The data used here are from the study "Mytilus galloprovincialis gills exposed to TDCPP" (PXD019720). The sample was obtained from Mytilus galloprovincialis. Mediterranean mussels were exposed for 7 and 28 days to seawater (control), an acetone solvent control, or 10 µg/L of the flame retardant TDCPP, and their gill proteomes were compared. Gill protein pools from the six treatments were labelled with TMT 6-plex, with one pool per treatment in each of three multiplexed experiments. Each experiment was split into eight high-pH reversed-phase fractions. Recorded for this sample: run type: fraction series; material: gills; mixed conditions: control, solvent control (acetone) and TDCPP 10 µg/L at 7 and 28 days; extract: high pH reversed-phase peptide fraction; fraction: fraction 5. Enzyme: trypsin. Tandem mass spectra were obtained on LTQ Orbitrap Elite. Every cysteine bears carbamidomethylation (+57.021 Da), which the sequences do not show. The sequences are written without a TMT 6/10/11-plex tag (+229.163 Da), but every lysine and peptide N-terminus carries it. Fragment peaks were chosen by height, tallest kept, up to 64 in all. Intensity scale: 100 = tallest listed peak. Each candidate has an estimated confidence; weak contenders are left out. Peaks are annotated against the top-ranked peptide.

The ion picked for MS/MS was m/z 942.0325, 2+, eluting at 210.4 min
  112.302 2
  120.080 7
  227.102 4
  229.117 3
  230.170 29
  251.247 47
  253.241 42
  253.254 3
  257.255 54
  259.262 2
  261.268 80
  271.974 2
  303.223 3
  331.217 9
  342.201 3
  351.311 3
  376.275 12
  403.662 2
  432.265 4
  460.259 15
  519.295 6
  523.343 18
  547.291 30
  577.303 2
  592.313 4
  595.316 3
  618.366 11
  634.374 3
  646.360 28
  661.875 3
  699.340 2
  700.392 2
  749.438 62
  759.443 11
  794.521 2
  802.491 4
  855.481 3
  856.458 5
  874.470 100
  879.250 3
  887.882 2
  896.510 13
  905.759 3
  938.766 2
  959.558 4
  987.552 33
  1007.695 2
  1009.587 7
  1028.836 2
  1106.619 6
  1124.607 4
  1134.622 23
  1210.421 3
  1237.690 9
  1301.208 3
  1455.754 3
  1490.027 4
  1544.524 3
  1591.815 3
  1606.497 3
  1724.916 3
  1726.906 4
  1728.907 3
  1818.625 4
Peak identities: Imm-F (120.080); int PE (227.102); int LD (229.117); tag ion (230.170); a1 (303.223); b1 (331.217); int LDL (342.201); y1 (376.275); a2 (432.265); b2 (460.259); a3 (519.295); y2 (523.343); b3 (547.291); a4 (618.366); y3-H2O (634.374); b4 (646.360); y4 (749.438); b5 (759.443); b6-H2O (856.458); b6 (874.470); y5 (896.510); a7 (959.558); b7 (987.552); y6 (1009.587); y7 (1124.607); b8 (1134.622); y8 (1237.690)
Best candidate: TESVLDLFPEFK (confidence 99%)
Calculated mass: 1882.0494 Da
Mass error: +0.6 ppm
Matched intensity: 59%
Observed mass: 1882.050 Da